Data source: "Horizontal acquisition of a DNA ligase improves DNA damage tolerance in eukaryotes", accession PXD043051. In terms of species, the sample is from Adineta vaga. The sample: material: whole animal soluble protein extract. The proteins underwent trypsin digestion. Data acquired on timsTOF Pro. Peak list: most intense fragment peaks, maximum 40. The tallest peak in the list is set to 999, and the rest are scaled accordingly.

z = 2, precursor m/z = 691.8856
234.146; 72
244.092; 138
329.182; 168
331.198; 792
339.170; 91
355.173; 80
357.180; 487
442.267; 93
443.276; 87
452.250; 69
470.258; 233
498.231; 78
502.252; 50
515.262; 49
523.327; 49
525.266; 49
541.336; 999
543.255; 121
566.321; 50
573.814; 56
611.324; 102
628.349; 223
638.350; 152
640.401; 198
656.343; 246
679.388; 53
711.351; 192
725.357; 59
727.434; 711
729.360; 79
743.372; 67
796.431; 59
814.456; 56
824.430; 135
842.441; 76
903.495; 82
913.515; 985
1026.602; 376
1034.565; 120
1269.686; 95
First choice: LGGEIWSVPIPSK
ID confidence: secure
Formula: C65H103N15O18 | Theoretical neutral mass: 1381.7606 Da | Explained intensity: 82% | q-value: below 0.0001
Fragment matches: {"234.146": "y2", "244.092": "int(GGE)", "329.182": "a4", "331.198": "y3", "339.170": "b4-H2O", "357.180": "b4", "442.267": "a5", "452.250": "b5-H2O", "470.258": "b5", "523.327": "y5-H2O", "541.336": "y5", "628.349": "a6", "640.401": "y6", "656.343": "b6", "725.357": "b7-H2O", "727.434": "y7", "743.372": "b7", "824.430": "b8-H2O", "842.441": "b8", "913.515": "y8", "1026.602": "y9", "1034.565": "b10-H2O", "1269.686": "y12"}